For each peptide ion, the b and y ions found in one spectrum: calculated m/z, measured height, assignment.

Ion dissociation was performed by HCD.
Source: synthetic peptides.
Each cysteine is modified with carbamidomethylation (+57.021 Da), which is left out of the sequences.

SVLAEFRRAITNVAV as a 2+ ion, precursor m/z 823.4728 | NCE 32
118.09,6 (y1)
187.11,55 (b2)
189.12,25 (y2)
288.19,9 (y3)
300.19,44 (b3)
371.23,15 (b4)
402.23,4 (y4)
480.27,12 (b8++)
500.27,8 (b5)
503.28,5 (y5)
515.79,14 (b9++)
572.34,18 (b10++)
573.84,100 (y10++)
622.86,9 (b11++)
647.34,4 (b6)
673.88,13 (y12++)
679.88,63 (b12++)
729.41,49 (b13++)
730.42,10 (y13++)
764.93,71 (b14++)
803.44,15 (b7)
843.50,25 (y8)
959.54,6 (b8)

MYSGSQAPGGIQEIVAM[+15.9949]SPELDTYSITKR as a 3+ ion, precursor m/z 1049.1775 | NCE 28
175.12,56 (y1)
295.11,25 (b2)
303.21,11 (y2)
382.14,10 (b3)
404.26,16 (y3)
517.35,9 (y4)
604.38,12 (y5)
654.26,8 (b6)
661.85,34 (y11++)
705.37,8 (y12++)
725.29,24 (b7)
767.44,17 (y6)
814.40,17 (y14++)
868.49,44 (y7)
983.52,26 (y8)
1049.03,100 (y18++)
1096.60,10 (y9)
1211.12,90 (y22++)
1225.64,10 (y10)
1246.64,19 (y23++)
1322.70,85 (y11)
1409.73,51 (y12)
1627.80,28 (y14)
1726.87,12 (y15)

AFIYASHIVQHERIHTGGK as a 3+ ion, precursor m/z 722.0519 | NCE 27
147.11,8 (y1)
219.11,37 (b2)
332.20,18 (b3)
362.20,6 (y4)
517.78,5 (y9++)
631.34,7 (y11++)
687.88,7 (y12++)
756.41,16 (y13++)
799.93,32 (y14++)
835.45,58 (y15++)
916.98,100 (y16++)
973.52,43 (y17++)
1034.55,9 (y9)

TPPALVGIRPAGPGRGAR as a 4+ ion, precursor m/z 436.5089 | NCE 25
175.12,1 (y1)
199.11,6 (b2)
296.16,1 (b3)
388.90,1 (y12+++)
419.74,1 (y9++)
421.92,1 (y13+++)
459.61,2 (y14+++)
483.29,5 (y15+++)
515.64,100 (y16+++)
547.99,4 (y17+++)
582.84,1 (y12++)
632.37,1 (y13++)
688.92,1 (y14++)
724.43,1 (y15++)

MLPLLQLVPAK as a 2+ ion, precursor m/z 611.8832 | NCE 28
147.11,2 (y1)
245.13,5 (b2)
315.20,12 (y3)
342.18,1 (b3)
414.27,4 (y4)
455.27,1 (b4)
489.82,100 (y9++)
527.36,2 (y5)
546.36,2 (y10++)
568.35,1 (b5)
655.41,4 (y6)
696.41,1 (b6)
768.50,11 (y7)
809.50,1 (b7)
881.58,3 (y8)
908.56,2 (b8)
978.63,30 (y9)

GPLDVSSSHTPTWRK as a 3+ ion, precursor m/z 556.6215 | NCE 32
147.11,7 (y1)
155.08,62 (b2)
268.17,13 (b3)
303.21,3 (y2)
344.20,6 (y5++)
383.19,18 (b4)
394.72,2 (y6++)
440.71,3 (b9++)
463.25,5 (y7++)
482.26,4 (b5)
489.29,2 (y3)
491.24,2 (b10++)
506.77,4 (y8++)
550.29,14 (y9++)
569.29,1 (b6)
590.34,3 (y4)
593.80,49 (y10++)
643.34,47 (y11++)
656.33,1 (b7)
683.33,4 (b13++)
687.39,68 (y5)
700.85,100 (y12++)
743.36,1 (b8)
757.39,69 (y13++)
788.44,22 (y6)
880.42,1 (b9)
925.50,6 (y7)
1012.53,4 (y8)
1099.56,4 (y9)
1186.60,4 (y10)

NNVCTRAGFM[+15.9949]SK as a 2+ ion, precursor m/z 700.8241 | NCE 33
147.11,15 (y1)
229.09,100 (b2)
234.14,29 (y2)
328.16,36 (b3)
381.18,10 (y3)
528.25,3 (y4)
537.25,8 (y9++)
584.26,2 (b10++)
585.27,5 (y5)
586.78,15 (y10++)
643.80,18 (y11++)
656.31,7 (y6)
745.34,10 (b6)
812.41,3 (y7)
816.38,3 (b7)
873.40,10 (b8)
913.46,16 (y8)
1020.47,15 (b9)
1073.49,46 (y9)
1167.50,11 (b10)
1172.56,23 (y10)
1254.54,5 (b11)